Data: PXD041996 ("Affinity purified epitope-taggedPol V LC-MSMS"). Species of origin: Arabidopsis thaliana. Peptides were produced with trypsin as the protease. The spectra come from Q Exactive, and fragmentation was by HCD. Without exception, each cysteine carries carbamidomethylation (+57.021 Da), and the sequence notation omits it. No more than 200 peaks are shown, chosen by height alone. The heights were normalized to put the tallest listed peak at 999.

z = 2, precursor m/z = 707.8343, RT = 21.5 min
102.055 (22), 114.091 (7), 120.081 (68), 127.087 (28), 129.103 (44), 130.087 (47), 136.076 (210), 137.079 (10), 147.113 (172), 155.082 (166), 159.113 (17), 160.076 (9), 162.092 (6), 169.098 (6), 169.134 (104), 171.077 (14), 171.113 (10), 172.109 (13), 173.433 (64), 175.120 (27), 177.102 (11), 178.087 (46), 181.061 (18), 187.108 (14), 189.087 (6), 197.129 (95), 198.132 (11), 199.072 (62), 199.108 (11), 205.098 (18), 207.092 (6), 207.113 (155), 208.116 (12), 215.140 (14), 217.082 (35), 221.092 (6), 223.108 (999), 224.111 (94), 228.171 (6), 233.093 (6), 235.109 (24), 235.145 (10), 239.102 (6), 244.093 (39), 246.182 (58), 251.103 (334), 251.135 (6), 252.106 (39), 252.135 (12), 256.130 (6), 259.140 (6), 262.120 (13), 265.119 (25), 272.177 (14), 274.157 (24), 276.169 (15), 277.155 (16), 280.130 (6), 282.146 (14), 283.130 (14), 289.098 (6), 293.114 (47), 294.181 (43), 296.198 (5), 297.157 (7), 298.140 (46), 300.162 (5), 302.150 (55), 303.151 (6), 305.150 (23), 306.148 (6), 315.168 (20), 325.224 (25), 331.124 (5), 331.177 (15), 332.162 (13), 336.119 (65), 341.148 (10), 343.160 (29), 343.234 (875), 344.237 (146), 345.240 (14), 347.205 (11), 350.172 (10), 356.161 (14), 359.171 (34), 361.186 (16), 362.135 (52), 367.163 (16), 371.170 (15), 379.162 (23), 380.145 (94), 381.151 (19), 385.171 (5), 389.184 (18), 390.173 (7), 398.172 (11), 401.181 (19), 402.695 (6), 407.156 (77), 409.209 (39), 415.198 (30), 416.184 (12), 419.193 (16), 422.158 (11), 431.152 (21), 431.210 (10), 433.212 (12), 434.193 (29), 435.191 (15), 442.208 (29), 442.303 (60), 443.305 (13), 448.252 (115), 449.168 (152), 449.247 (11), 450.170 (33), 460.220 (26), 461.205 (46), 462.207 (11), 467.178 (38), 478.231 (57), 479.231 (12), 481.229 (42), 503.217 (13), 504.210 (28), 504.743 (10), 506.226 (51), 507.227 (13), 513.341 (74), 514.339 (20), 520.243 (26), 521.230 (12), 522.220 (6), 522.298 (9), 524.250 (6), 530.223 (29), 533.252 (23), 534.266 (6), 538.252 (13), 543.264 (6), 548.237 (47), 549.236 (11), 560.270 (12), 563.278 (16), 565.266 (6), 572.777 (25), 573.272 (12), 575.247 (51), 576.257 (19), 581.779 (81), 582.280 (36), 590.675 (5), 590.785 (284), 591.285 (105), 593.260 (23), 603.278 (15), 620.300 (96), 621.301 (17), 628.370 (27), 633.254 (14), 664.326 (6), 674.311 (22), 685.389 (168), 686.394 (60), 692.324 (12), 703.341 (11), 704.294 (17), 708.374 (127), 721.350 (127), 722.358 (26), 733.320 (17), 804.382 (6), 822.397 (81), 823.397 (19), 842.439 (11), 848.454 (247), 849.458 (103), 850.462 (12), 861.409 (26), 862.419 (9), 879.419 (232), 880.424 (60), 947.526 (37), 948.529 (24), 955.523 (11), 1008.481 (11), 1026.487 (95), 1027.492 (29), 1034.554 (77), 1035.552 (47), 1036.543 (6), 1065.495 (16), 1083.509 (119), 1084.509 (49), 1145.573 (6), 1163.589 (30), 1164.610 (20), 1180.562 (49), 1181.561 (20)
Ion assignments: imm(F) 120.081, y1 175.120, a2 207.113, a2 isotope 208.116, b2 235.109, y2-NH3 259.140, internal-GFG 262.120, y2 276.169, internal-FPG 302.150, internal-FPG isotope 303.151, internal-FGT 306.148, b3 332.162, y3 347.205, internal-PGFG 359.171, a4 361.186, b4-H2O 371.170, b4 389.184, y8-H2O++ 402.695, y9-H2O++ 431.210, y4 448.252, internal-PGFGT 460.220, y10-H2O++ 504.743, y11-H2O++ 533.252, y5 563.278, y12-H2O++ 581.779, y12-H2O++ isotope 582.280, y12++ 590.785, y12++ isotope 591.285, y6-NH3 603.278, y6 620.300, y6 isotope 621.301, y7-H2O 703.341, y7 721.350, y7 isotope 722.358, y8-H2O 804.382, y8 822.397, y8 isotope 823.397, y9-H2O 861.409, y9-H2O isotope 862.419, y9 879.419, y9 isotope 880.424, y10-H2O 1008.481, y10 1026.487, y10 isotope 1027.492, y11-H2O 1065.495, y11 1083.509, y11 isotope 1084.509, y12 1180.562, y12 isotope 1181.561
Assignment: SFPGFGTTGDTATR
Posterior probability: 99%
Lower-ranked matches: none found
Modifications: none | Calculated monoisotopic mass: 1413.6525 Da | Precursor mass error: +1.1 ppm | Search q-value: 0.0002 | Observed mass: 1413.654 Da
Looks chimeric with: SYESVYGDAVPVK (2+, m/z 707.35): y1 147.113, y2 246.182, b2 251.103, y3 343.234, b3 380.145, y4 442.303, b4 467.178, y5 513.341, y6 628.370, y7 685.389, y8 848.454, y9 947.526, y10 1034.554, y11 1163.589